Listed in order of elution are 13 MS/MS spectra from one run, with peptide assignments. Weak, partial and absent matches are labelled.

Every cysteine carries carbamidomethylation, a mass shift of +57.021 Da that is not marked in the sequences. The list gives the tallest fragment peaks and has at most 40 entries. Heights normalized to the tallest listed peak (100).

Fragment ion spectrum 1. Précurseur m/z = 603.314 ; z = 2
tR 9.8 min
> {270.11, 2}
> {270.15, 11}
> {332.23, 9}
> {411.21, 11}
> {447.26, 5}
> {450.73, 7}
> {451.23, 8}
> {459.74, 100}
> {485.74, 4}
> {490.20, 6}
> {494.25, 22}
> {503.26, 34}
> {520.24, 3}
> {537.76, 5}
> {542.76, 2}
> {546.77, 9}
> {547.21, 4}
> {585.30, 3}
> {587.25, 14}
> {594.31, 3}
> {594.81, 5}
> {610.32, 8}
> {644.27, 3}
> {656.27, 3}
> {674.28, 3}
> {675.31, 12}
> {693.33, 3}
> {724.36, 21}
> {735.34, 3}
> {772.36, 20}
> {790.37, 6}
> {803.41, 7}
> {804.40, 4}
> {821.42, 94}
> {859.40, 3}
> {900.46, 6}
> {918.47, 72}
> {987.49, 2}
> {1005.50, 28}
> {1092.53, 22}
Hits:
1) LSSPPNYDGKK	99%
Assigned peaks: b3-H2O at 270.15 | y3 at 332.23 | y7 2+ at 411.21 | y4 at 447.26 | y8-H2O 2+ at 450.73 | y8-NH3 2+ at 451.23 | y8 2+ at 459.74 | int(PNYD) at 490.20 | y9-H2O 2+ at 494.25 | y9 2+ at 503.26 | y10-H2O 2+ at 537.76 | y10 2+ at 546.77 | int(PNYDG) at 547.21 | int(PPNYD) at 587.25 | p-H2O 2+ at 594.31 | y5 at 610.32 | int(PPNYDG) at 644.27 | int(PNYDGK) at 675.31 | y6 at 724.36 | y7-H2O at 803.41 | y7-NH3 at 804.40 | y7 at 821.42 | y8-H2O at 900.46 | y8 at 918.47 | y9-H2O at 987.49 | y9 at 1005.50 | y10 at 1092.53

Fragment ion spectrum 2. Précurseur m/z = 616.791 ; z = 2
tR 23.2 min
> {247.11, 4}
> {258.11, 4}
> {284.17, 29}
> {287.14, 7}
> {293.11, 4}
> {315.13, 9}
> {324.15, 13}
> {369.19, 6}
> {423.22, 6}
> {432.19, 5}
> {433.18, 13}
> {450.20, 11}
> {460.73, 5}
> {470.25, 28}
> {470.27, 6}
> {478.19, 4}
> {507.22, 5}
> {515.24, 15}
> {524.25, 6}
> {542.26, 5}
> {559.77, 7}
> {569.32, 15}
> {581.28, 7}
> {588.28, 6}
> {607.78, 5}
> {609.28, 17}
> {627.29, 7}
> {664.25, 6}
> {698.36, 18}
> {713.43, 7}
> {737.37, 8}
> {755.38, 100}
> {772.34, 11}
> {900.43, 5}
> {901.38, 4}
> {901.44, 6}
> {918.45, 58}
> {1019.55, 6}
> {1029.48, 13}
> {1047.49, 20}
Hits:
1) GGAEYGEVWHK	99%
Assigned peaks: int(GAE) at 258.11 | y2 at 284.17 | a4 at 287.14 | int(EY) at 293.11 | b4 at 315.13 | int(WH) at 324.15 | y6-H2O 2+ at 369.19 | int(VWH) at 423.22 | a5 at 450.20 | y3 at 470.25 | b5 at 478.19 | y8-H2O 2+ at 515.24 | y8 2+ at 524.25 | y9 2+ at 559.77 | y4 at 569.32 | y10 2+ at 588.28 | p-H2O 2+ at 607.78 | b7 at 664.25 | y5 at 698.36 | y6-H2O at 737.37 | y6 at 755.38 | y7-H2O at 900.43 | y7-H2O isotope at 901.44 | y7 at 918.45 | y8-H2O at 1029.48 | y8 at 1047.49

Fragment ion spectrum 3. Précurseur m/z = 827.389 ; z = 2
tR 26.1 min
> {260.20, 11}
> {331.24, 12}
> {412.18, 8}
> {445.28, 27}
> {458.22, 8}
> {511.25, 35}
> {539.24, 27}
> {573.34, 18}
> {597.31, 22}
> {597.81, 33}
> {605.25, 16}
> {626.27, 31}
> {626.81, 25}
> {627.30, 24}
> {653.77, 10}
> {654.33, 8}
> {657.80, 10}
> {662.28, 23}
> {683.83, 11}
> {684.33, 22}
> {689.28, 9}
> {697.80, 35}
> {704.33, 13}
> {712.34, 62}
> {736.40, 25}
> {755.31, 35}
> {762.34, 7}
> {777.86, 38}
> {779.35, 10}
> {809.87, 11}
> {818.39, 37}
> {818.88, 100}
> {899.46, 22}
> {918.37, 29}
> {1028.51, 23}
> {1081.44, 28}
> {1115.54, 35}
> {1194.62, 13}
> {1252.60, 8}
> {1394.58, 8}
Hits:
1) VMGNHSEYYQNALK	99%
Assigned peaks: y2 at 260.20 | y3 at 331.24 | y4 at 445.28 | a5 at 511.25 | b5 at 539.24 | y5 at 573.34 | b10 2+ at 605.25 | b6 at 626.27 | y10 2+ at 626.81 | b11-NH3 2+ at 653.77 | b11 2+ at 662.28 | y11 2+ at 683.83 | b12-NH3 2+ at 689.28 | b12 2+ at 697.80 | y12 2+ at 712.34 | y6 at 736.40 | b7 at 755.31 | y13 2+ at 777.86 | p-H2O 2+ at 818.39 | p-NH3 2+ at 818.88 | y7 at 899.46 | b8 at 918.37 | y8 at 1028.51 | b9 at 1081.44 | y9 at 1115.54 | y10 at 1252.60 | b12 at 1394.58

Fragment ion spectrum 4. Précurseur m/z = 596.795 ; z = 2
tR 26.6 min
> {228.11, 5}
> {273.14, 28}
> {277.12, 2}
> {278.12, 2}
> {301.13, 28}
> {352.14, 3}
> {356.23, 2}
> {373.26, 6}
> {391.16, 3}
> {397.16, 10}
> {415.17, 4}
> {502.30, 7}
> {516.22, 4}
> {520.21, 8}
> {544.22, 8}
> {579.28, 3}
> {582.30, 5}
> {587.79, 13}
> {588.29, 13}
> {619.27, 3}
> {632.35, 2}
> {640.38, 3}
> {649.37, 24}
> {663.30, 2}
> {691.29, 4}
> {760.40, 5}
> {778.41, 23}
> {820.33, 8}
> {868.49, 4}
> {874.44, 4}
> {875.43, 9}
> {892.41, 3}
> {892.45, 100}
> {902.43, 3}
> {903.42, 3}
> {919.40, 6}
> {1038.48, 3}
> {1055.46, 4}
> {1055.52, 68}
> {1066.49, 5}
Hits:
1) HYNEFEVVR	99%
Assigned peaks: a2 at 273.14 | int(EF) at 277.12 | int(YN) at 278.12 | b2 at 301.13 | y3-NH3 at 356.23 | y3 at 373.26 | int(NEF) at 391.16 | b3-H2O at 397.16 | b3 at 415.17 | y4 at 502.30 | a4 at 516.22 | int(NEFE) at 520.21 | b4 at 544.22 | p-H2O 2+ at 587.79 | p-NH3 2+ at 588.29 | y5-NH3 at 632.35 | y5 at 649.37 | b5 at 691.29 | y6-H2O at 760.40 | y6 at 778.41 | b6 at 820.33 | y7-H2O at 874.44 | y7-NH3 at 875.43 | y7 at 892.45 | b7 at 919.40 | y8-NH3 at 1038.48 | y8 at 1055.52

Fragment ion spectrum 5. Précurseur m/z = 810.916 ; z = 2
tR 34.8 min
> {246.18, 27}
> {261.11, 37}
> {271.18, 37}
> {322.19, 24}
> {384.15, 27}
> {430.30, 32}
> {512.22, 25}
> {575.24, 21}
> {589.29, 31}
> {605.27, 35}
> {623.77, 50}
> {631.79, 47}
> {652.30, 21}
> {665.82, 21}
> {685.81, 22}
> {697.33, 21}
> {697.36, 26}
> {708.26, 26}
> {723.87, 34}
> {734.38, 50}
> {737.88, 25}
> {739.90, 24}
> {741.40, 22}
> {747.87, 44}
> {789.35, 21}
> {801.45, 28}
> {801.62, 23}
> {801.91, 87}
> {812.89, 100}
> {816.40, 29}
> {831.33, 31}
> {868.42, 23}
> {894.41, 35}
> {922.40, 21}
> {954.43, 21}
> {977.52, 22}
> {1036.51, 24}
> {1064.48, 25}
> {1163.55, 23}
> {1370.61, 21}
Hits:
1) EREEYLNQEALVK	90%
Assigned peaks: y2 at 246.18 | y4 at 430.30 | b10 2+ at 631.79 | y12-NH3 2+ at 737.88 | y7 at 801.45 | p-H2O 2+ at 801.91

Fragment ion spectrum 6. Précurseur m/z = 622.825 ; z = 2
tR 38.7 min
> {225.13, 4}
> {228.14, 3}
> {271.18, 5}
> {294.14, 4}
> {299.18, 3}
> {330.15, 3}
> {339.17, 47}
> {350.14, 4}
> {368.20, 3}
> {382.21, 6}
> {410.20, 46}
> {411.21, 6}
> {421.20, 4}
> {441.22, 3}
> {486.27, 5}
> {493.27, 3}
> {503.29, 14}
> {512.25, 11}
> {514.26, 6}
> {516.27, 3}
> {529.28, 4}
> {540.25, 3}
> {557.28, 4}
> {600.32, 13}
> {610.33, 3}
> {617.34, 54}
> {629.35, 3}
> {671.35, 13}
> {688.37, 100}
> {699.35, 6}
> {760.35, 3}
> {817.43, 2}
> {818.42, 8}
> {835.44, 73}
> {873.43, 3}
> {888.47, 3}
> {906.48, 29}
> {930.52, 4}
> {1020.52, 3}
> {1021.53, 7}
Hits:
1) (pyro)-QLNAFANTNIR	50%
2) (pyro)-QLNAFANTNLR	50%
The sequence fits with Ile and with Leu.
Assigned peaks for the leading candidate: b2 at 225.13 | int(LN) at 228.14 | y2-NH3 at 271.18 | b3 at 339.17 | a4 at 382.21 | b4 at 410.20 | y4-NH3 at 486.27 | y4 at 503.29 | a5 at 529.28 | b5-NH3 at 540.25 | b5 at 557.28 | y5-NH3 at 600.32 | y5 at 617.34 | y6-NH3 at 671.35 | y6 at 688.37 | y7-H2O at 817.43 | y7-NH3 at 818.42 | y7 at 835.44 | y8-H2O at 888.47 | y8 at 906.48 | y9 at 1020.52

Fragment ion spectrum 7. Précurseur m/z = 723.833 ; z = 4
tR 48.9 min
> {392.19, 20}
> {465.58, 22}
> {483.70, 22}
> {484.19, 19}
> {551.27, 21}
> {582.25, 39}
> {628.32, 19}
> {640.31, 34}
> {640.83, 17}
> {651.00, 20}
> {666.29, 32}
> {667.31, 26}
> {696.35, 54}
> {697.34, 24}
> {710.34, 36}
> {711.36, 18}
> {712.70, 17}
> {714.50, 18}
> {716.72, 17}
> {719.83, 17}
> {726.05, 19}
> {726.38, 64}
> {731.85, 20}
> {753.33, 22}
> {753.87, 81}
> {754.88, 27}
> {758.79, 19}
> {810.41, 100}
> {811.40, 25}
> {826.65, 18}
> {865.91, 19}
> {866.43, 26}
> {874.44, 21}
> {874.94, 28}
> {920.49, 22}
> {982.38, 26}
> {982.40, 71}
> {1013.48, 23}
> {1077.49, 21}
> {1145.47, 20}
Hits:
1) HAVGWDSNDYQIDISTSHGVDEYKR	90%
Assigned peaks: b5 at 551.27 | b6 at 666.29 | y12 2+ at 696.35 | y5 at 710.34 | b7 at 753.33 | y13 2+ at 753.87 | y14 2+ at 810.41 | y15-NH3 2+ at 865.91 | y7 at 866.43 | y15 2+ at 874.44 | y15 2+ isotope at 874.94 | b9 at 982.40 | y17 2+ at 1013.48 | b10 at 1145.47

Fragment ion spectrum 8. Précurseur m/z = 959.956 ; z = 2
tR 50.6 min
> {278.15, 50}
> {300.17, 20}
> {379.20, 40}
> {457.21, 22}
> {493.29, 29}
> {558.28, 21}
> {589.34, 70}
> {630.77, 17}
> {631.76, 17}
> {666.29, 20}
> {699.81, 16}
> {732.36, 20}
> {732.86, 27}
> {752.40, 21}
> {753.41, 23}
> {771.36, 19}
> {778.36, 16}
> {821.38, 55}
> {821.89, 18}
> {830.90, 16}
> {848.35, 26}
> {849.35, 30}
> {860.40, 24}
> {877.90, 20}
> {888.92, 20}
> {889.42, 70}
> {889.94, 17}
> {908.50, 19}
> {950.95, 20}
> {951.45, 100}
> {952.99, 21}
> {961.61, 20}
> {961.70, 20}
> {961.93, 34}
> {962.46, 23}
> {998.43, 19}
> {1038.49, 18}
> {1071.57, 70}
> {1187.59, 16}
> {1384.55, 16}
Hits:
1) AAGQEFEDYRYPITMK	99%
Assigned peaks: y2 at 278.15 | y3 at 379.20 | b5 at 457.21 | y5 at 589.34 | y6 at 752.40 | b14 2+ at 821.38 | b8 at 848.35 | y13 2+ at 860.40 | b15-H2O 2+ at 877.90 | y14 2+ at 888.92 | y7 at 908.50 | p-H2O 2+ at 950.95 | p-NH3 2+ at 951.45 | y8 at 1071.57

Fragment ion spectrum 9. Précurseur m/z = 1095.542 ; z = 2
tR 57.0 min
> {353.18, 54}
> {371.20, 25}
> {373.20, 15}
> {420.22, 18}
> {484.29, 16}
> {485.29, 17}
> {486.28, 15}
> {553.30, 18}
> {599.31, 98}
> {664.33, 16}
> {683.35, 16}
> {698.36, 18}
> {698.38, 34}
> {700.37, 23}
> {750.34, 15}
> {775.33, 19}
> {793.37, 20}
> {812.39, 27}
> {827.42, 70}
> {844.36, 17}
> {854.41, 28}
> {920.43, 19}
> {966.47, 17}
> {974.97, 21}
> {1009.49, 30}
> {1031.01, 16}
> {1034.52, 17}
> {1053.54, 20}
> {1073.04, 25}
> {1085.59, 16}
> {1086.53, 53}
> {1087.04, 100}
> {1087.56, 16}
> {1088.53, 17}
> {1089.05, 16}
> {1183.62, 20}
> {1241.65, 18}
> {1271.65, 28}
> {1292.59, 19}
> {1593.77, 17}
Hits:
1) ELQLDVEATALSQEKDDASK	90%
Assigned peaks: b3-H2O at 353.18 | b3 at 371.20 | y4 at 420.22 | b4 at 484.29 | b5 at 599.31 | b6 at 698.38 | y7-NH3 at 775.33 | b7 at 827.42 | y8 at 920.43 | y19 2+ at 1031.01 | p-H2O 2+ at 1086.53 | p-NH3 2+ at 1087.04 | b11 at 1183.62

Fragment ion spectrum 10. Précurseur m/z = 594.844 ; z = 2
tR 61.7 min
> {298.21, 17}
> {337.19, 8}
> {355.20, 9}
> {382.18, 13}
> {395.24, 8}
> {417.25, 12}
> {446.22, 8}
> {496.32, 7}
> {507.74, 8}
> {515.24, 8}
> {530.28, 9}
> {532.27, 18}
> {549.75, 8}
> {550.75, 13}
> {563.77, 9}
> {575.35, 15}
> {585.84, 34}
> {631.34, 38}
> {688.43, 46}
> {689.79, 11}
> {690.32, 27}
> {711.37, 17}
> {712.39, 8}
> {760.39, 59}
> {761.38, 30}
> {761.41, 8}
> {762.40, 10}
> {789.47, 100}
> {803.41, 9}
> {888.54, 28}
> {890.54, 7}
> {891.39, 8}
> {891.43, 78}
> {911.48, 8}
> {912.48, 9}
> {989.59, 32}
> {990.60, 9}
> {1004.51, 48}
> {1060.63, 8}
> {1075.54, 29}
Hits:
1) QATVTLDSLLK	99%
Assigned peaks: y7 2+ at 395.24 | y5 at 575.35 | p-H2O 2+ at 585.84 | y6 at 688.43 | b7-H2O at 711.37 | y7 at 789.47 | y8 at 888.54 | b9-H2O at 911.48 | b9-NH3 at 912.48 | y9 at 989.59 | y10 at 1060.63
Likely co-fragmented peptide: IAIMEVDLER (2+), giving b3 at 298.21 | y3 at 417.25 | y4 at 532.27 | y5 at 631.34 | y6 at 760.39 | y7 at 891.43 | y8 at 1004.51 | y9 at 1075.54

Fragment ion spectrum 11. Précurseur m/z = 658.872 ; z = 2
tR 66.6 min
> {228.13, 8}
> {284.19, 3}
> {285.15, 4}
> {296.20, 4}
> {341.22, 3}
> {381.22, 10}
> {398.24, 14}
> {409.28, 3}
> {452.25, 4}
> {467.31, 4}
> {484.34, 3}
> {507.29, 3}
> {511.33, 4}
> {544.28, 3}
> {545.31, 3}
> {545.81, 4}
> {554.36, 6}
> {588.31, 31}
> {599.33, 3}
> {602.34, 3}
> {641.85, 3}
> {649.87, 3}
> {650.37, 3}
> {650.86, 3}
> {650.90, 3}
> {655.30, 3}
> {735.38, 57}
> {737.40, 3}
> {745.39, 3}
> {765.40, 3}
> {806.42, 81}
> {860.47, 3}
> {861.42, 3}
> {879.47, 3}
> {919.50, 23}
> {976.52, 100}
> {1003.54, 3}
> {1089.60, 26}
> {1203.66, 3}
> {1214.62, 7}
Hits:
1) INIGLAFNEAVR	99%
Assigned peaks: b2 at 228.13 | int(NIG) at 285.15 | b3 at 341.22 | b4-NH3 at 381.22 | b4 at 398.24 | b5 at 511.33 | y10 2+ at 545.31 | y5 at 588.31 | p-H2O 2+ at 649.87 | p-H2O 2+ isotope at 650.37 | y6 at 735.38 | y7 at 806.42 | y8 at 919.50 | y9 at 976.52 | y10 at 1089.60 | y11 at 1203.66

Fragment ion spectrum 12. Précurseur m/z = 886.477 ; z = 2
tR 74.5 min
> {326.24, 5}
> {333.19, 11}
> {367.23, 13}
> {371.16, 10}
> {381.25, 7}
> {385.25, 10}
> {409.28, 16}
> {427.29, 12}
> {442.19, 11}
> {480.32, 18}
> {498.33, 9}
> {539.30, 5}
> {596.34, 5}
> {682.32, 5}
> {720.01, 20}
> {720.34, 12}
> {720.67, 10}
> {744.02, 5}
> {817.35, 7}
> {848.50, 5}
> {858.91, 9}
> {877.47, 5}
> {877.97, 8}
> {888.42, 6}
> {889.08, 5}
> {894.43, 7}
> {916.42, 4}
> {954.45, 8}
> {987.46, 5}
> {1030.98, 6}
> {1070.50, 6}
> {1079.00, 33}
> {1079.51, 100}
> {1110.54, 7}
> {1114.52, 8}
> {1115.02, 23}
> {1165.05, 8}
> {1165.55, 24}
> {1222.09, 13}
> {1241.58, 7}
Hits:
1) RPEGVPLVIESFDWK	90%
Assigned peaks: y2 at 333.19 | b5 at 539.30 | y5 at 682.32 | b8 at 848.50 | p-H2O 2+ at 877.47 | p-NH3 2+ at 877.97

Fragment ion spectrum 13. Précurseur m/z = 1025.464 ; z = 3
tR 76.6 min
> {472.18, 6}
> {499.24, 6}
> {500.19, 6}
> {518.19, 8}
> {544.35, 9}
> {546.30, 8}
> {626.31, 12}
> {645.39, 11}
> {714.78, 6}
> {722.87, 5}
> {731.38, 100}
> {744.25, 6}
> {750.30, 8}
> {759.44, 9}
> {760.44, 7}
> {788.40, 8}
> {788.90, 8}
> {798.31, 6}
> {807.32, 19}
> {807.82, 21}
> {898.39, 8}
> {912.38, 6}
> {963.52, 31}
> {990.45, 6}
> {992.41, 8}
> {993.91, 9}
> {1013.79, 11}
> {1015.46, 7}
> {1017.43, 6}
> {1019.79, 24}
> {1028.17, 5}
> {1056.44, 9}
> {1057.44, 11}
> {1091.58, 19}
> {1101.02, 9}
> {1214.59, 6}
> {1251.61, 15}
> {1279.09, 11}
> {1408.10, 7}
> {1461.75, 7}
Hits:
1) ECDIEELAAHCNANPVCQGFNTNGLLK	90%
Assigned peaks: b4-H2O at 500.19 | b4 at 518.19 | y5 at 544.35 | y10 2+ at 546.30 | y11 2+ at 626.31 | y6 at 645.39 | y7 at 759.44 | b16 2+ at 912.38 | y9 at 963.52 | b17 2+ at 992.41 | p-NH3 3+ at 1019.79 | b18 2+ at 1056.44 | y10 at 1091.58 | y22 2+ at 1214.59 | y11 at 1251.61 | y23 2+ at 1279.09 | b25 2+ at 1408.10

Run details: Source species: Adineta vaga. Conditions of this sample: material: whole animal soluble protein extract. Proteolytic enzyme: trypsin. Measurements were performed with timsTOF Pro as the instrument.